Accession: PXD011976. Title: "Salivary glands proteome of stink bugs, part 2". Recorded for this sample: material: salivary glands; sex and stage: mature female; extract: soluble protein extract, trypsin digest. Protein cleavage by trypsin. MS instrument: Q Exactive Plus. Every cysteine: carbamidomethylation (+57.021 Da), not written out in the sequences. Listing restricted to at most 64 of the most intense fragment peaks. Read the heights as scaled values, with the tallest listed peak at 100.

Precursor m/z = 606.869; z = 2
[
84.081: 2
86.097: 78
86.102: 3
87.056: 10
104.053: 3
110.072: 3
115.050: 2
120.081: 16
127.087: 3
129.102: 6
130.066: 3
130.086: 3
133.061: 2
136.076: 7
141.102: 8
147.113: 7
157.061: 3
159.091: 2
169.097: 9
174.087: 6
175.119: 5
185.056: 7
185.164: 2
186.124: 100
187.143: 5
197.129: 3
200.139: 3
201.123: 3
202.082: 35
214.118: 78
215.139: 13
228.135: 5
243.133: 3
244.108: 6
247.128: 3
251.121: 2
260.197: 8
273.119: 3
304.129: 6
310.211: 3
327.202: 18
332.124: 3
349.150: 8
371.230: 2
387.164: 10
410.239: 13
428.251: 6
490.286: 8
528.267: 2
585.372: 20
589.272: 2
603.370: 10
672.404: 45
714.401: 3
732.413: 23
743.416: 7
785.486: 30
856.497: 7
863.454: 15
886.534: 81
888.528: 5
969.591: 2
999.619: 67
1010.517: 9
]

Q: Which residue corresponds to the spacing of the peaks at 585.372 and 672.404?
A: The spacing comes out at 87.032. That corresponds to serine (S), residue mass 87.032.

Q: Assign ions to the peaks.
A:
86.097 immonium L/I
87.056 a1
175.119 y1
186.124 a2
187.143 internal IT-CO
197.129 internal IT-H2O
201.123 internal IS
214.118 b2
215.139 internal IT
327.202 b3
410.239 b4-H2O
428.251 b4
585.372 y5
672.404 y6
785.486 y7
886.534 y8
999.619 y9

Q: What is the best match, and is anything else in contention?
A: NVITISPSILR (prob. 99%)

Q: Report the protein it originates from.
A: Basement membrane-specific heparan sulfate proteoglycan core protein (NEZAVI_LOCUS5247, A0A9P0EID5), residues 3122 to 3132.

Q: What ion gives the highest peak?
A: Assignment for m/z 186.124: a2, i.e. the first 2 residues (NV), charge 1+, minus CO.

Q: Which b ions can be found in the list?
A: b2, b3 and b4.